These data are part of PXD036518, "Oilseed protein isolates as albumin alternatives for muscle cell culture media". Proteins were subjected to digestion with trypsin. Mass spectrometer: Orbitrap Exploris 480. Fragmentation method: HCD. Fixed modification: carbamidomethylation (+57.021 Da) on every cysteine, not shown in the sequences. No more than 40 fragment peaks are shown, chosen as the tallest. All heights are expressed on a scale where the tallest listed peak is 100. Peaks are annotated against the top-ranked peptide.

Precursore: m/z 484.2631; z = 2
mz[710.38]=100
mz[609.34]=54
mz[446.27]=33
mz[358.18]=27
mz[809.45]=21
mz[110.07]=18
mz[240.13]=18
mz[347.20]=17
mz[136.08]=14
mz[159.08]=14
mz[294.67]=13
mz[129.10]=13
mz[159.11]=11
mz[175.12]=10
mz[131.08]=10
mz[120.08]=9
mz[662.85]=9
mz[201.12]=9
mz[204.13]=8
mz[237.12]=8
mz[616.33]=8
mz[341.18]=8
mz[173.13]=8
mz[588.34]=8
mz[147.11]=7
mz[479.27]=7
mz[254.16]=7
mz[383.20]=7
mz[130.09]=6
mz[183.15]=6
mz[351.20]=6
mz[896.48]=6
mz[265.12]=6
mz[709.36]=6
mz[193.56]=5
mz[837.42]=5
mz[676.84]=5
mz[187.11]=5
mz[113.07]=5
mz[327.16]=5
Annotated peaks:
a2 131.08
imm Y 136.08
b2 159.08
int. SV-CO 159.11
int. VT-CO 173.13
y1 175.12
int. SV 187.11
int. VT 201.12
int. TY-CO 237.12
b3-H2O 240.13
int. TY 265.12
b4-H2O 341.18
y3 347.20
y4 446.27
y5 609.34
y6 710.38
y7 809.45
y8 896.48
Suggested sequence: ASVTYVATR
Confidence: 99%
Modifications: none | Elemental formula: C42H70N12O14 | Monoisotopic mass: 966.5134 Da | Precursor mass error: -1.9 ppm | Explained intensity: 65% | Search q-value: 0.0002 | Neutral mass: 966.512 Da | Termini: one end was not made by the enzyme